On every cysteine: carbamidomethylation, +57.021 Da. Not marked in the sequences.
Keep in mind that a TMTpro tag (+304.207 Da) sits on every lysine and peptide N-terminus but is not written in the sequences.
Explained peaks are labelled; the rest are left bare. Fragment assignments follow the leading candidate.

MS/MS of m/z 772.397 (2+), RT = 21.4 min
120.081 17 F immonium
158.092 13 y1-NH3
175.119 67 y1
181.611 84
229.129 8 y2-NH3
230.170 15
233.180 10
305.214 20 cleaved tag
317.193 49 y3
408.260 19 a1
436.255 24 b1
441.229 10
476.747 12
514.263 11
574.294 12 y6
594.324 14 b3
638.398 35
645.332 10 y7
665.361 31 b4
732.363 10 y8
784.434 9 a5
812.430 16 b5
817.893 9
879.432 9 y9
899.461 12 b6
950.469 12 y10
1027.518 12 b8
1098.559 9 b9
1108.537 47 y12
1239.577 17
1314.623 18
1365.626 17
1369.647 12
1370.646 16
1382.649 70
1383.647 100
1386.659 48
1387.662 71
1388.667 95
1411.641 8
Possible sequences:
#1 MGTAFSAGAEAAR	99%
Modifications: only the fixed ones; Calculated mass: 1542.7785 Da; Share of listed intensity explained: 39%; Bonds covered: 10 of 12; Observed mass: 1542.779 Da

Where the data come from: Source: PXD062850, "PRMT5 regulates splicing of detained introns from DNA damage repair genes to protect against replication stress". Species: Homo sapiens. Conditions of this sample: material: Merkel cell carcinoma cells. Enzymatic digestion was performed using trypsin. MS/MS on Orbitrap Eclipse, fragmentation by HCD.